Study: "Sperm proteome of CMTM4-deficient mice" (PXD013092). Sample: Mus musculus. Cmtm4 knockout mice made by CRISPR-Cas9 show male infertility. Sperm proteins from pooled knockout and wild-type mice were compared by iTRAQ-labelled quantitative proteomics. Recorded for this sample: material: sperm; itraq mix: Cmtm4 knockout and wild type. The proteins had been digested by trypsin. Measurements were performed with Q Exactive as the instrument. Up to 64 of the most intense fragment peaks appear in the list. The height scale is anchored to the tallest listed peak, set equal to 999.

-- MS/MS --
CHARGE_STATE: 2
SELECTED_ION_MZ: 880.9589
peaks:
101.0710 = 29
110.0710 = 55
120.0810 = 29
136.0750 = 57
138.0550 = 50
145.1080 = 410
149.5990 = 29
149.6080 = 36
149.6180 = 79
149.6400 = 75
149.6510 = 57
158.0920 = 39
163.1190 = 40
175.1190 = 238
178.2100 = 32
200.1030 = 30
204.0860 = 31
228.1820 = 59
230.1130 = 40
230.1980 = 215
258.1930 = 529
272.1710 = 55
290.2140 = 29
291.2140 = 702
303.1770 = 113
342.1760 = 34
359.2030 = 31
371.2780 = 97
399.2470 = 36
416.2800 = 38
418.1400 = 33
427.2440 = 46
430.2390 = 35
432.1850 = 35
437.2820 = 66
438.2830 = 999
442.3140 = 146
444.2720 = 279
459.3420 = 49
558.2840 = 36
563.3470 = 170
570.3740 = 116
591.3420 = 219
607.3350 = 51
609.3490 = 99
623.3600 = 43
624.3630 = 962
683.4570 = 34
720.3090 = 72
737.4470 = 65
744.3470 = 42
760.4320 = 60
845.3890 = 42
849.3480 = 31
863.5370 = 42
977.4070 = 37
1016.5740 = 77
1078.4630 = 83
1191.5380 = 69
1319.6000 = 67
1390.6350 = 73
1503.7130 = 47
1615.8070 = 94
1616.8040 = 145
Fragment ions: 175.1190 y1; 303.1770 y2; 720.3090 y5; 849.3480 y6; 977.4070 y7; 1078.4630 y8; 1191.5380 y9; 1319.6000 y10; 1390.6350 y11; 1503.7130 y12; 258.1930 b1; 371.2780 b2; 442.3140 b3; 570.3740 b4; 683.4570 b5; 158.0920 y1-NH3; 230.1980 a1; 418.1400 internal-QEC[Carbamidomethyl]; 101.0710 immonium Q; 145.1080 cleaved tag
Possible identities:
1. [iTRAQ4plex]-LLAQLTQEC[Carbamidomethyl]QEQR (firm, 99%)
Calculated monoisotopic mass: 1759.9009 Da
Matched intensity: 32%
Backbone bonds with an ion: 10 of 12
From protein: 1-phosphatidylinositol 4,5-bisphosphate phosphodiesterase beta-3 (Plcb3, P51432)
Residues: 1168-1180
Organism: Mus musculus
Measured neutral mass: 1759.903 Da